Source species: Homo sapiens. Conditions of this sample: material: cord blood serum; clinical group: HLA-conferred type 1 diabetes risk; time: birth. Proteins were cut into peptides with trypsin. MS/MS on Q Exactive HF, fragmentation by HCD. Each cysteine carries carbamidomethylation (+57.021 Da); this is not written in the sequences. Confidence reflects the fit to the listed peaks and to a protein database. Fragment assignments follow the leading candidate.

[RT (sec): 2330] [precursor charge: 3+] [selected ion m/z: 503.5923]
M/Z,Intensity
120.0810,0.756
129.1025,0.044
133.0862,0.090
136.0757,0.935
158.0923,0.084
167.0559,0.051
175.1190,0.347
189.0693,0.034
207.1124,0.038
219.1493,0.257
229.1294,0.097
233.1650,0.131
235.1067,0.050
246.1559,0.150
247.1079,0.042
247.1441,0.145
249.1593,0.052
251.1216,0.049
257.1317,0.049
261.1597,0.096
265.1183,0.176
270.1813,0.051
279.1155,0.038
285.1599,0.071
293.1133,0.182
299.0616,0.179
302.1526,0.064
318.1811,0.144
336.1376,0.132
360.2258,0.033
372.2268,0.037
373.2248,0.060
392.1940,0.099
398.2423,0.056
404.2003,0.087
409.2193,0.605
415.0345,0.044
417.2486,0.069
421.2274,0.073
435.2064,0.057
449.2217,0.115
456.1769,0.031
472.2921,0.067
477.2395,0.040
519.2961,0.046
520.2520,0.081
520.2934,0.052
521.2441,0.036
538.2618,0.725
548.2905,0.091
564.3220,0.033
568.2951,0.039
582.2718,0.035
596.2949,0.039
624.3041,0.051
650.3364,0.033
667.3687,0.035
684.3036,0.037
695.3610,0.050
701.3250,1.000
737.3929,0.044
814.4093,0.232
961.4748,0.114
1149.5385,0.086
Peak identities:
ion	m/z
y(1)	175.1190
y(2)	246.1559
y(3)	409.2193
y(4)	538.2618
y(5)	701.3250
y(6)	814.4093
y(7)	961.4748
y(9)	1149.5385
b(2)	247.1441
b(3)	360.2258
b(4)	417.2486
b(5)	548.2905
b(6)	695.3610
y(1)-NH3	158.0923
y(3)-NH3	392.1940
y(4)-H2O	520.2520
y(5)-NH3	684.3036
a(2)	219.1493
a(5)	520.2934
GM internal	189.0693
YA-CO internal	207.1124
FL-CO internal	233.1650
YA internal	235.1067
MF-CO internal	251.1216
FL internal	261.1597
YE-CO internal	265.1183
MF internal	279.1155
YE internal	293.1133
LGM internal	302.1526
FLG internal	318.1811
GMF internal	336.1376
FLGM internal	449.2217
YEY internal	456.1769
imm. F	120.0810
imm. Y	136.0757
Best match: VFLGMFLYEYAR
Match confidence: 0.99
Mods: none; Chemical formula: C74H105N15O17S; Calculated mass: 1507.7534 Da; Share of listed intensity explained: 82%; Bonds covered: 10 of 11; Source protein: Albumin (ALB, P02768); Residues: 349-360; Measured neutral mass: 1507.755 Da; Peptide ends: one end was not made by the enzyme